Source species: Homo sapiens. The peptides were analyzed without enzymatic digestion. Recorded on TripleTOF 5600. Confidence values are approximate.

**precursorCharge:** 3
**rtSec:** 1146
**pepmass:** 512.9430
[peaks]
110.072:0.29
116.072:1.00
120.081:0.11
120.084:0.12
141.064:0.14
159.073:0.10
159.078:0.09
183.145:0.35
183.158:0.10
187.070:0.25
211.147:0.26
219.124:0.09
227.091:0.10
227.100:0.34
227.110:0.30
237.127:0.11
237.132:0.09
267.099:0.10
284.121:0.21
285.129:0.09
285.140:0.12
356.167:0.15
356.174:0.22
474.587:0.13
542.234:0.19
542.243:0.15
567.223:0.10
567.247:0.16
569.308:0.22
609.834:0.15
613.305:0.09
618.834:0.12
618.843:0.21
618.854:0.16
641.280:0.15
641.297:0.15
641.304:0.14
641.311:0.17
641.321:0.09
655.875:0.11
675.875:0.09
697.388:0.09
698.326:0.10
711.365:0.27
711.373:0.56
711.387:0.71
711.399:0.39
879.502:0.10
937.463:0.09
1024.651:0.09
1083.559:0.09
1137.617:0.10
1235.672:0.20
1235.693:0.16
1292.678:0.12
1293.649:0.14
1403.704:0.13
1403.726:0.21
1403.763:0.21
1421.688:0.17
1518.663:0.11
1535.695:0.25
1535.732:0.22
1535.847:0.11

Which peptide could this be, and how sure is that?
1. GEAFHVGKTPIVGQP: confident

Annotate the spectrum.
- y1, 116.072
- b14++, 711.387
- y7, 711.399
- y2-NH3, 227.100
- H immonium, 110.072
- b2, 187.070
- b11++, 569.308
- int(AFH), 356.174
- b14-H2O, 1403.726
- b12++, 618.843
- y3-NH3, 284.121
- b5, 542.234
- b12-H2O++, 609.834
- b6, 641.304
- F immonium, 120.081
- y9-NH3, 879.502
- b11, 1137.617
- b7, 698.326
- a2, 159.078
- y13++, 675.875
- a6, 613.305

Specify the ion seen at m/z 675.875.
m/z 675.875 is identified as y13++, representing the last 13 residues (AFHVGKTPIVGQP), charge 2+.

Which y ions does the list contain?
y1, y7 and y13.

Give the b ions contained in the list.
b2, b5, b6, b7, b11, b12 and b14.

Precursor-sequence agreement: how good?
Error -1.6 ppm vs. calculated m/z 512.9438.